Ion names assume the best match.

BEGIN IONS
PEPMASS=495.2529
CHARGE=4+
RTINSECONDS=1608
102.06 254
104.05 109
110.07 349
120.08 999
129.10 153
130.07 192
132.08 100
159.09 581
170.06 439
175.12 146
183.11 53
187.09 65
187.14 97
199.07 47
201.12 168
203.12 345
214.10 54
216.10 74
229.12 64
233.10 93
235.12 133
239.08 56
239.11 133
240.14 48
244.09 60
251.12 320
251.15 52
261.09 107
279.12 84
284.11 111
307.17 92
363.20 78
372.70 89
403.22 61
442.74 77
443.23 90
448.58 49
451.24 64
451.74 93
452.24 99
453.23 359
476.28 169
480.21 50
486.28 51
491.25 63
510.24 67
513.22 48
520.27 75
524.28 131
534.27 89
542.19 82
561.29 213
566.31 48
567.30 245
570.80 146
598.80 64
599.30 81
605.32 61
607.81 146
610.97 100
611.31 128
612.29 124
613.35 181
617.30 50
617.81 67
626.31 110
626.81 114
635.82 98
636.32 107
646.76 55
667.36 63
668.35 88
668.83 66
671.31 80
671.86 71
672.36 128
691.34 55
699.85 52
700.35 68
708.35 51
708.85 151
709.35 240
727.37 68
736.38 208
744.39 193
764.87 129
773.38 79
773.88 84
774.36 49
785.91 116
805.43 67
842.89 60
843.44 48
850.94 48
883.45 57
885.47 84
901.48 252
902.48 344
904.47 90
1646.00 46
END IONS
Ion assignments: y(1) +R (175.12), y(3) +TS (363.20), y(4) +L (476.28), y(5) +H (613.35), y(5)++ (307.17), y(6) +M (744.39), y(6)++ (372.70), y(7) +V (843.44), y(9)++ +SH (534.27), y(10)++ +F (607.81), y(11)++ +K (671.86), y(12)++ +E (736.38), y(12)+++ (491.25), y(13)++ +V (785.91), y(13)+++ (524.28), y(14)+++ +E (567.30), y(15)+++ +M (610.97), b(2) +FM (279.12), b(10)++ (617.81), y(6)-NH3 (727.37), y(10)-H2O++ (598.80), y(10)-NH3++ (599.30), a(2) (251.12), imm(E) (102.06), imm(M) (104.05), imm(H) (110.07), imm(F) (120.08), y(15)+++ isotope (611.31)
Hits: {"FMEVEKFSHVMHLTSR": "99%"}
Theoretical neutral mass: 1976.9601 Da
Precursor mass error: +11.3 ppm
Intensity explained: 37%
Protein: Anthranilate synthase, component I (DVU_0465, Q72EV3)
Protein's organism: Nitratidesulfovibrio vulgaris
Measured neutral mass: 1976.982 Da

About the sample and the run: The study covers Nitratidesulfovibrio vulgaris str. Hildenborough and Methanococcus maripaludis S2. Proteins were subjected to digestion with trypsin. The fragmentation method was HCD, and the measurements were made on Orbitrap Exploris 480.